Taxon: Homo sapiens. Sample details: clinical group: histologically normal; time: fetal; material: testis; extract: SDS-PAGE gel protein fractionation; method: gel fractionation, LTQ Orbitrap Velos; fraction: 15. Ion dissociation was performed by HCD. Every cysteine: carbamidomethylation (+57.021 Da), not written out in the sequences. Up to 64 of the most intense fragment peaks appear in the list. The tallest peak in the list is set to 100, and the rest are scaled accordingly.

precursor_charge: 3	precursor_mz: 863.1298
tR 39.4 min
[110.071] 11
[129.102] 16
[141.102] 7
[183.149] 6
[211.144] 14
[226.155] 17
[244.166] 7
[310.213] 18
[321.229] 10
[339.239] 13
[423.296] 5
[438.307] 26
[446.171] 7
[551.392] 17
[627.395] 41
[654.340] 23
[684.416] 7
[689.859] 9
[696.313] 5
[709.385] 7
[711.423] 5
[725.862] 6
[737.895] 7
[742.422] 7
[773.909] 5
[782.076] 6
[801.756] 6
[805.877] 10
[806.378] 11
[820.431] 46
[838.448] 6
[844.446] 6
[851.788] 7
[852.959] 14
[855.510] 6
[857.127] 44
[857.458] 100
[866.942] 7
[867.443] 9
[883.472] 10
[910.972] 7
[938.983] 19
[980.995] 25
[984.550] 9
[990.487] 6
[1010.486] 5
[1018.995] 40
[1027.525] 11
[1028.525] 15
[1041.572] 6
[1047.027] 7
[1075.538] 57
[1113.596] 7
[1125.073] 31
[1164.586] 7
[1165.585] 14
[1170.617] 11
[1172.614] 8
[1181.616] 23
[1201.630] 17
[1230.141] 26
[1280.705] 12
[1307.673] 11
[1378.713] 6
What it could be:
1. KPLVLCGDLNVAHEEIDLRNPKG - confident
Mass error: +3.4 ppm | Taxon: Homo sapiens | Measured neutral mass: 2586.368 Da
Annotated peaks:
immonium H: 110.071
b4-NH3++: 211.144
b2: 226.155
internal-PLV: 310.213
b3-H2O: 321.229
b3: 339.239
internal-PLVL: 423.296
b4: 438.307
internal-LCGD: 446.171
b5: 551.392
y11++: 654.340
y6: 684.416
y12++: 689.859
b13++: 709.385
b6: 711.423
b14++: 773.909
y22+++: 820.431
y15-NH3++: 844.446
y15++: 852.959
precursor-H2O+++: 857.127
precursor-NH3+++: 857.458
b8: 883.472
y17++: 938.983
y18-NH3++: 1010.486
y18++: 1018.995
y9: 1041.572
y19++: 1075.538
y20++: 1125.073
y10: 1170.617
y21-H2O++: 1172.614
y21++: 1181.616
y22++: 1230.141
b12: 1280.705
y11: 1307.673
y12: 1378.713